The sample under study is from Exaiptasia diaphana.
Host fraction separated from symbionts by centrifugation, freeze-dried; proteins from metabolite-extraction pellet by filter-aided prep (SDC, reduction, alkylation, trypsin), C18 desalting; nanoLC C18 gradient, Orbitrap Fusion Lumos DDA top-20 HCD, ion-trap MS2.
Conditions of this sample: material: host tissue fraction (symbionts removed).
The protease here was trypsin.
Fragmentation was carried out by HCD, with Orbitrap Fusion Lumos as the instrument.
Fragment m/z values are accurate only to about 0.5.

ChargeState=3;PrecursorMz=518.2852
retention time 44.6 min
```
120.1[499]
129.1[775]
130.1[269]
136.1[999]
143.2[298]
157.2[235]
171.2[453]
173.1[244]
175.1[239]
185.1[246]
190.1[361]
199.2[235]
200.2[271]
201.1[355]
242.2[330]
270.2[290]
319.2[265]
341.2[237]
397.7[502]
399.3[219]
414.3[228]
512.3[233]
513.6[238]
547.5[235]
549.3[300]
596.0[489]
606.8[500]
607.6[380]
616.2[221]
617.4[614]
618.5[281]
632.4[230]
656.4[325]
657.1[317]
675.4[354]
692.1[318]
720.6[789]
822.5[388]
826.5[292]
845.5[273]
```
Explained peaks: 175.1: y1+ +R, 319.2: y3+ +GS, 632.4: y6+ +TVL, 826.5: y7+ +H(+57.02), 549.3: y10++ +ATV, 606.8: y11++ +D, 656.4: y12++ +V, 692.1: y13++ +A, 720.6: y14++ +G, 171.2: b2+ +LG, 242.2: b3+ +A, 341.2: b4+ +V, 157.2: y1-H2O+, 143.2: a2+
Candidate sequences:
1. LGAVDATVH(+57.02)TVLGSR, probability 90%
Elemental formula: C66H113N21O22; Share of listed intensity explained: 34%; Bond coverage: 9 of 14; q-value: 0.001; Taxon: Exaiptasia diaphana; Measured neutral mass: 1551.834 Da; Residues whose order the peaks leave open: A6-V8, T10-L12, G13-S14